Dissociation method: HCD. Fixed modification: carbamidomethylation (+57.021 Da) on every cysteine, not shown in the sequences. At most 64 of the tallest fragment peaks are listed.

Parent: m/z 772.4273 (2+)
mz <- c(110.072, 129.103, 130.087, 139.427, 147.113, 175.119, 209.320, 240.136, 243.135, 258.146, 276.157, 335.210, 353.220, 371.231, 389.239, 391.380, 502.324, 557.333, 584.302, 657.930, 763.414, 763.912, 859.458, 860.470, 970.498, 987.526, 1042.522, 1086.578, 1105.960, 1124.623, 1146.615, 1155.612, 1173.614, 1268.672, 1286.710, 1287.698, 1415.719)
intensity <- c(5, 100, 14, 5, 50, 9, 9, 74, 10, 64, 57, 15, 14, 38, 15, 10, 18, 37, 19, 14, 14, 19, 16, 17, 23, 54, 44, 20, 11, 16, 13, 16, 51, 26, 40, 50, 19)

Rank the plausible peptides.
KELSVQNQDLIEK (prob. 0.99)

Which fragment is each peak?
129.103 y1-H2O+ | 130.087 y1-NH3+ | 147.113 y1+ | 240.136 b2-H2O+ | 243.135 internal EL | 258.146 b2+ | 276.157 y2+ | 353.220 b3-H2O+ | 371.231 b3+ | 389.239 y3+ | 502.324 y4+ | 557.333 b5+ | 763.414 parent-H2O++ | 763.912 parent-NH3++ | 859.458 y7+ | 970.498 y8-NH3+ | 987.526 y8+ | 1042.522 b9+ | 1086.578 y9+ | 1155.612 b10+ | 1173.614 y10+ | 1268.672 b11+ | 1286.710 y11+ | 1415.719 y12+

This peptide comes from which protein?
Centrosomal protein of 85 kDa (CEP85, Q6P2H3), residues 633 to 645.

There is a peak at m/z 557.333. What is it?
Identity of m/z 557.333: b5+ - the first 5 residues (KELSV), charge 1+.

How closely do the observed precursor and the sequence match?
Error in ppm: +9.5 (calculated m/z 772.4199).